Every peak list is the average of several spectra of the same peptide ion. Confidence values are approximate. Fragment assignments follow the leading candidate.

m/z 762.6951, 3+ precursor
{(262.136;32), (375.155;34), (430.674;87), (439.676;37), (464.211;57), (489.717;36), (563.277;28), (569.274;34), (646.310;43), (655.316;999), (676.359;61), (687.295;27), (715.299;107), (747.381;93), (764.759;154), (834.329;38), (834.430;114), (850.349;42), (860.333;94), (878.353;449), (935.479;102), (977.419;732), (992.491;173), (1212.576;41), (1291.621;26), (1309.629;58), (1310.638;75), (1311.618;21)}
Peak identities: y2 +DK (262.136) | y4 +AM (464.211) | y5 +V (563.277) | y6 +I (676.359) | y8 +SA (834.430) | y9 +T (935.479) | y10 +G (992.491) | y12 +GY (1212.576) | y13 +P (1309.629) | y13++ (655.316) | b8 (715.299) | b9 +Y (878.353) | b9++ (439.676) | b10 +V (977.419) | y11-H2O++ (569.274) | y13-H2O (1291.621) | y13-H2O++ (646.310) | b9-H2O (860.333) | b9-H2O++ (430.674) | a8 (687.295) | a9 (850.349) | int PGYG (375.155) | y13 13C (1310.638)
Best candidate: ASSHSSGTYVPGYGTSAIVAMDK (prob. 99%)
Modifications: none
Elemental formula: C98H152N26O35S
Calculated monoisotopic mass: 2285.0634 Da
Backbone bonds with an ion: 11 of 22
Order not fixed by the main ion series: A1-T8, G12-Y13, S16-A17, A20-M21, D22-K23

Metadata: Source organism: Zea mays. Acquired with CID fragmentation.